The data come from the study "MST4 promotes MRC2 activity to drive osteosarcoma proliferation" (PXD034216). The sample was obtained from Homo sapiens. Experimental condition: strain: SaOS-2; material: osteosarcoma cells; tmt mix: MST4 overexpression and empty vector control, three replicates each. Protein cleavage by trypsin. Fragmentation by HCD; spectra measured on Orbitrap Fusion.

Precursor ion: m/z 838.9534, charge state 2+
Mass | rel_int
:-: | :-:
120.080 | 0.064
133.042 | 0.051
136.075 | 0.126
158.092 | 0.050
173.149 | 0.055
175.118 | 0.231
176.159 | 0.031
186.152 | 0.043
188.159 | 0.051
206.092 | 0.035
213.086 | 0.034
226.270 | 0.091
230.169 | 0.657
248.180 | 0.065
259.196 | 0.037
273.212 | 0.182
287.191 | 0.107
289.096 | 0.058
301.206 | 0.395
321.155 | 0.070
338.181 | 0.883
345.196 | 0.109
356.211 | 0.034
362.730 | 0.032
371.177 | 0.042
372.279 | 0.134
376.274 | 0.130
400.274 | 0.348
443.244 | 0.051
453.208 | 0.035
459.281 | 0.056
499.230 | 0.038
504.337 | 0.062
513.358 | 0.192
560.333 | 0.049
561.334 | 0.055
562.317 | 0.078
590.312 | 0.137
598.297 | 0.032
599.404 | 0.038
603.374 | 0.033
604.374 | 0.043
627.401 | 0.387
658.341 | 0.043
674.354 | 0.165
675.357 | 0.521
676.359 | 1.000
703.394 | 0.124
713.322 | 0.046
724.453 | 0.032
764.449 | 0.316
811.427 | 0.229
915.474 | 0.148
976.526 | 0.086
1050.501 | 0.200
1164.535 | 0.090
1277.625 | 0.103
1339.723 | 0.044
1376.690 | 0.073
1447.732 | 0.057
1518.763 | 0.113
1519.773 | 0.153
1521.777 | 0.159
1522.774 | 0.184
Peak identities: 133.042 -> imm. C(cam) | 136.075 -> imm. Y | 158.092 -> y1-NH3 | 175.118 -> y1 | 230.169 -> cleaved tag | 273.212 -> a1 | 301.206 -> b1 | 321.155 -> y2-NH3 | 338.181 -> y2 | 372.279 -> a2 | 400.274 -> b2 | 453.208 -> y3 | 499.230 -> int. PLC(+57.02)Q | 513.358 -> b3 | 598.297 -> int. PLC(+57.02)QV | 599.404 -> a4 | 627.401 -> b4 | 713.322 -> int. PLC(+57.02)QVD | 724.453 -> b5 | 1050.501 -> y8 | 1164.535 -> y9 | 1277.625 -> y10 | 1339.723 -> b10 | 1376.690 -> y11
Candidate: (+229.16)-AVLNPLC(+57.02)QVDYR - 0.99
Modified residues: a TMT 6/10/11-plex tag on the N-terminus and carbamidomethylation on C7
Molecular formula: C71[13C]4H122N19[15N]O21S
Calculated monoisotopic mass: 1675.8919 Da
Precursor mass error: +0.2 ppm
Matched intensity: 48%
Measured neutral mass: 1675.892 Da